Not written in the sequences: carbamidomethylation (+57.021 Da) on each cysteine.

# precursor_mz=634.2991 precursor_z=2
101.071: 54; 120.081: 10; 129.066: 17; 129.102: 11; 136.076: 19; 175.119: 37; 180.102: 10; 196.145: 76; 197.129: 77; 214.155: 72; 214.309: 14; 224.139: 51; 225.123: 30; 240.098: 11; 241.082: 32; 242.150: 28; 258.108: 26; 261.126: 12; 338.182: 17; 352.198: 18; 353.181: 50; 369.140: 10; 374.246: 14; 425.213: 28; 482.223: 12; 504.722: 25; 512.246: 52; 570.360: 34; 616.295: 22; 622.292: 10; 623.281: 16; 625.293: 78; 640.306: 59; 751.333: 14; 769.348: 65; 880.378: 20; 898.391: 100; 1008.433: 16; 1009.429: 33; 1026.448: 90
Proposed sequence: QLQEEQSSYR (99%)
Bonds covered: 8 of 9; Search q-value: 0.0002; Source protein: Rootletin (Crocc, Q8CJ40); Residues: 149-158; Order taken from the database: Q1-L2
Peak identities: 175.12 is y1 +R, 338.18 is y2 +Y, 425.21 is y3 +S, 512.25 is y4 +S, 640.31 is y5 +Q, 769.35 is y6 +E, 898.39 is y7 +E, 1026.45 is y8 +Q, 242.15 is b2 +QL, 622.29 is y5-H2O, 623.28 is y5-NH3, 751.33 is y6-H2O, 880.38 is y7-H2O, 1008.43 is y8-H2O, 1009.43 is y8-NH3, 504.72 is y8-H2O 2+, 224.14 is b2-H2O, 225.12 is b2-NH3, 352.20 is b3-H2O, 353.18 is b3-NH3, 482.22 is b4-NH3, 101.07 is a1, 214.16 is a2, 625.29 is prec-H2O 2+, 240.10 is QE-H2O internal, 258.11 is QE internal, 136.08 is imm. Y

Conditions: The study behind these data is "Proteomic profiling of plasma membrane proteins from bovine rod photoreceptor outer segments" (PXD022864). Organisms in this study: Bos taurus and Mus musculus. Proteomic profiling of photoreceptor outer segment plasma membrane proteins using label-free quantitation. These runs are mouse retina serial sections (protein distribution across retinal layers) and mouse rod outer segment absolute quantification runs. The sample: material: retina serial section; section number: 2. Proteins were cut into peptides with trypsin. Fragment spectra were generated by HCD and measured on Q Exactive HF.